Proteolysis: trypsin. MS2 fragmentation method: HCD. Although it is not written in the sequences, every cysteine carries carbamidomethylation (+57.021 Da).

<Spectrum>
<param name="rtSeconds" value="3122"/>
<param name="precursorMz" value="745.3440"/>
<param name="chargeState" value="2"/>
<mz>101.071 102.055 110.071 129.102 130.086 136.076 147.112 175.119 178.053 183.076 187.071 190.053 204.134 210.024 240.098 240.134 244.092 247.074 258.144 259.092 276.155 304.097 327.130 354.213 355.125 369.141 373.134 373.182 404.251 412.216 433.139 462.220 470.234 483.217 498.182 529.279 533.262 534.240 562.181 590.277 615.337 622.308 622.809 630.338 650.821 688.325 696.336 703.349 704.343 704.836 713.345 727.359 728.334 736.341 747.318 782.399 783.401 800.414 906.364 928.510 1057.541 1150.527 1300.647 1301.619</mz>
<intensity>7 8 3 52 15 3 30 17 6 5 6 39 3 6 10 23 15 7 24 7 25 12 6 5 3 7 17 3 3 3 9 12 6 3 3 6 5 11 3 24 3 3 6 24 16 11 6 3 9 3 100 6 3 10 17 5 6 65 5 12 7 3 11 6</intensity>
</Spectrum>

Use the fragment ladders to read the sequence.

The 2+ precursor ion, m/z 745.3440, has neutral mass 1488.673 Da.

In the y series, reading runs from the C-terminus and begins at water plus a proton (19.018):
y1 147.112: +128.094 = K
y2 276.155: +129.043 = E
y? 462.220: +186.065 = a gap consistent with W, or A + D, or E + G
y? 533.262: +71.042 = A
y? 590.277: +57.015 = G
y? 800.414: +210.137 = a gap consistent with L/I + P
y? 928.510: +128.096 = K
y? 1057.541: +129.031 = E
MH+ exceeds the last y ion by 432.14, corresponding to a gap, not read here

b series, reading in from the N-terminus, initial value a proton (1.007):
b1 190.053: +189.046 = M(+15.99) with the terminal +42.01
b2 247.074: +57.021 = G
b3 304.097: +57.023 = G
b4 433.139: +129.042 = E
b5 562.181: +129.042 = E

Reading, N- to C-terminus: (+42.01)-M(+15.99)GGEEK[210.137]GA[186.065]EK (unresolved stretches are given as masses).

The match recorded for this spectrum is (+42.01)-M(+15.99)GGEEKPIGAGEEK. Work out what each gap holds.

Gap 210.137 -> PI (210.137)
Gap 186.065 -> GE (186.064)
Its calculated mass is 1488.677 Da, and the precursor gives 1488.673.

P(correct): 99%
Peak labels:
- imm E, 102.055
- y1-H2O, 129.102
- y1-NH3, 130.086
- y1, 147.112
- b2-CH4SO, 183.076
- int GE, 187.071
- b1, 190.053
- b3-CH4SO, 240.098
- int GGE, 244.092
- b2, 247.074
- y2-H2O, 258.144
- int EE, 259.092
- y2, 276.155
- b3, 304.097
- b4-CH4SO, 369.141
- int GGEE, 373.134
- b4, 433.139
- y4, 462.220
- b5-CH4SO, 498.182
- y10++, 529.279
- y5, 533.262
- b11-H2O++, 534.240
- b5, 562.181
- y6, 590.277
- y12++, 622.308
- y13++, 650.821
- p-CH4SO++, 713.345
- p-H2O++, 736.341
- y8-H2O, 782.399
- y8, 800.414
- y9, 928.510
- y10, 1057.541
- b12-CH4SO, 1150.527
- y13, 1300.647